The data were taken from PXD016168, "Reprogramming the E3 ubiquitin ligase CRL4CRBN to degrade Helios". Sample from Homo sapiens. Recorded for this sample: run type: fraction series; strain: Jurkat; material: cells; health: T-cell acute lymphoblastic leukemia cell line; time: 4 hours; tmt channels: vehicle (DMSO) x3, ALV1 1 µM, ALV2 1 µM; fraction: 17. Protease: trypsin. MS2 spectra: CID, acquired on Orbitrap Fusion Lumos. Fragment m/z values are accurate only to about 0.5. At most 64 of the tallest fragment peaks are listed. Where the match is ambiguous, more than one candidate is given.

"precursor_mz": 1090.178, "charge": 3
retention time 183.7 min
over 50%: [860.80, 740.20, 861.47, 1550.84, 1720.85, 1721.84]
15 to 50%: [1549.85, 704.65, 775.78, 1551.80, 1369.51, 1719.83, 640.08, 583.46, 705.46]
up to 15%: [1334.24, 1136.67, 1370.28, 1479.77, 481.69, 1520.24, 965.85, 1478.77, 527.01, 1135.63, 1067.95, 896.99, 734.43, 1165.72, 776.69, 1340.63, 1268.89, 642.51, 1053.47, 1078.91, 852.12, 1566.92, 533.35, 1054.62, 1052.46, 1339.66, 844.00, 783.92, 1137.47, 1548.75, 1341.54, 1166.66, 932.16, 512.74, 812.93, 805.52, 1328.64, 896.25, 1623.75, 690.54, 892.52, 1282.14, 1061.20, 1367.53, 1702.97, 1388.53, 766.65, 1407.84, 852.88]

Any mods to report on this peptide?
Yes, list a TMT 6/10/11-plex tag on the N-terminus, carbamidomethylation on C6 and carbamidomethylation on C20.

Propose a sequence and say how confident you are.
* (+229.16)-HFQSYC(+57.02)LLEAAPGPEGFGLC(+57.02)AMANGEGR (prob. 0.99)

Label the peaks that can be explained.
734.43 -> y7, 805.52 -> y8, 1135.63 -> y11, 1339.66 -> y13, 1719.83 -> y17, 860.80 -> y17++, 896.25 -> y18++, 642.51 -> b3, 892.52 -> b5, 527.01 -> b6++, 1165.72 -> b7, 583.46 -> b7++, 640.08 -> b8++, 1407.84 -> b9, 704.65 -> b9++, 1478.77 -> b10, 740.20 -> b10++, 1549.85 -> b11, 775.78 -> b11++, 965.85 -> b15++, 1369.51 -> b23++, 1548.75 -> y15-NH3, 1166.66 -> b7 isotope

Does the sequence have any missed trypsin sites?
It has none.

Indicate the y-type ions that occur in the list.
y7, y8, y11, y13, y17 and y18.